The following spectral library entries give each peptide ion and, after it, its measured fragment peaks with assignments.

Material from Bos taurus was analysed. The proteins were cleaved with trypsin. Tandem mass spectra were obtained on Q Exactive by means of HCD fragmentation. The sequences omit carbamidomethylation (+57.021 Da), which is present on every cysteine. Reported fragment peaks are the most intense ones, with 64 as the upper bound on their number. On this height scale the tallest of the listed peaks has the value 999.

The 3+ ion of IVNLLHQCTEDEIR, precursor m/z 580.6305
147.11 212
173.13 287
175.12 154 y1
185.17 999 a2
195.09 91
199.18 106
200.14 139 int. NL-CO
201.12 299
213.16 306 b2
215.14 79
216.18 488
225.12 85
228.13 158 int. NL
229.12 135
242.15 125
251.15 105 int. LH
270.18 139
288.20 184 y2
304.00 118
327.20 167 b3
341.22 133 int. NLL
417.25 119 y3
472.27 376
478.28 98 int. NLLH
507.22 148
515.75 90
516.72 102 y8-H2O^2+
532.27 75 y4
556.31 74
557.31 83
562.26 117
562.75 138
563.26 123
571.26 414
572.26 214
576.75 79
594.26 480 y9^2+
613.33 114
614.33 151
626.36 131
634.32 100
638.64 108
650.80 161 y10^2+
675.32 140
707.34 83 y11^2+
755.85 174 y12-NH3^2+
762.36 110 y6
764.37 797 y12^2+
774.38 78 b13-H2O^2+
776.40 170
777.40 240
778.39 89
803.44 81
805.39 101
813.90 321 y13^2+
888.46 77
889.46 154
919.47 251
922.39 244 y7
943.54 113
962.48 145
1033.42 104 y8-NH3
1050.45 304 y8
1187.51 333 y9
Est. probability: 0.99